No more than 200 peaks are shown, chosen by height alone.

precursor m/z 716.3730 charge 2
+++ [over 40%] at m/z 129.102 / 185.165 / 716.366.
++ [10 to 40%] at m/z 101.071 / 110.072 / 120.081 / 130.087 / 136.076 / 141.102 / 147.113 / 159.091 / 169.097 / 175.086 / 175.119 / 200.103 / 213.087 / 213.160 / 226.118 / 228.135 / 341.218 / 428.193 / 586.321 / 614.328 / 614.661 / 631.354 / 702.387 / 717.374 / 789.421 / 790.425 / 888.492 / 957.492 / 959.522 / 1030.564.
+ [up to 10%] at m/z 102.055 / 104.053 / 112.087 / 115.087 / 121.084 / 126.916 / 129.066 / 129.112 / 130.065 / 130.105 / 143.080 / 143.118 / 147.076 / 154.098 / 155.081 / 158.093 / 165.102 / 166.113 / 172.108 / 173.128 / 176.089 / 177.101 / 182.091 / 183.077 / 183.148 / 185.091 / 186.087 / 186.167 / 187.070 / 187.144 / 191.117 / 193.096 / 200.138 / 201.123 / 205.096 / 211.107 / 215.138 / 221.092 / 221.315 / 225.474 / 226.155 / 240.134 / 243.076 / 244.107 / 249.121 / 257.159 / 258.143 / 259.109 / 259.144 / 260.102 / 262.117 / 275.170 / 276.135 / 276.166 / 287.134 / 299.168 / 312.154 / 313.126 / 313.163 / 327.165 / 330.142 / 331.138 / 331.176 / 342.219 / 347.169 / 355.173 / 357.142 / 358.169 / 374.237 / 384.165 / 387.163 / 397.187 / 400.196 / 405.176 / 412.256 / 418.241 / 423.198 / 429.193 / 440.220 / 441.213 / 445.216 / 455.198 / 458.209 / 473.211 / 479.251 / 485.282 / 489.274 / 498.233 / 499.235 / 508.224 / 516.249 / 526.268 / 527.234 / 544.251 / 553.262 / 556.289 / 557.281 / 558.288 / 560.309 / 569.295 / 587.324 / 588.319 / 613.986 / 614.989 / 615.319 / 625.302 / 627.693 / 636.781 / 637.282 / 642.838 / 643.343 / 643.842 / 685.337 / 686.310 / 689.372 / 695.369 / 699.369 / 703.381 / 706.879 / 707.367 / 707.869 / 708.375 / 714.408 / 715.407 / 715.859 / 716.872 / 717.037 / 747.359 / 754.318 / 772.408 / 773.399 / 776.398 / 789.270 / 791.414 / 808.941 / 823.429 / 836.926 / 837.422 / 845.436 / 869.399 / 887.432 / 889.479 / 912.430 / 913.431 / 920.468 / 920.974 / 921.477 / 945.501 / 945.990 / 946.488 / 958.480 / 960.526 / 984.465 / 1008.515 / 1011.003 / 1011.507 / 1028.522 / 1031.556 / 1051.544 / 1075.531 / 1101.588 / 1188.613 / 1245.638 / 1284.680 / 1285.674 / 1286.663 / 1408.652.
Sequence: WGSAAAVSAAAAAATR (prob. 99%)
Mods: none
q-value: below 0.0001
Organism: Homo sapiens
Neutral mass: 1430.731 Da
Stretches of unproven order: none
Explained peaks: 716.366 (precursor^2) | 789.421 (y9) | 159.091 (Imm-W) | 888.492 (y10) | 959.522 (y11) | 614.328 (y7-17) | 175.119 (y1) | 790.425 (y9 iso1) | 1030.564 (y12) | 631.354 (y7) | 702.387 (y8) | 331.138 (b3) | 960.526 (y11 iso1) | 707.869 (precursor-18^2 iso1) | 1245.638 (y15) | 473.211 (b5) | 560.309 (y6) | 384.165 (b4-18) | 716.872 (precursor^2 iso1) | 707.367 (precursor-18^2) | 244.107 (b2) | 158.093 (y1-17) | 313.126 (b3-18) | 129.112 (Imm-R) | 625.302 (b7-18) | 1188.613 (y14) | 445.216 (a5) | 1101.588 (y13) | 708.375 (precursor-18^2 iso2) | 489.274 (y5) | 276.166 (y2) | 544.251 (b6) | 455.198 (b5-18) | 112.087 (Imm-R-17) | 418.241 (y4)

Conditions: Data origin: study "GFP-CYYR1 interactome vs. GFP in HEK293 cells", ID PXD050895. The sample material stems from Homo sapiens. Digestion of the proteins employed trypsin. The instrument was Q Exactive HF-X, and the fragmentation method was HCD.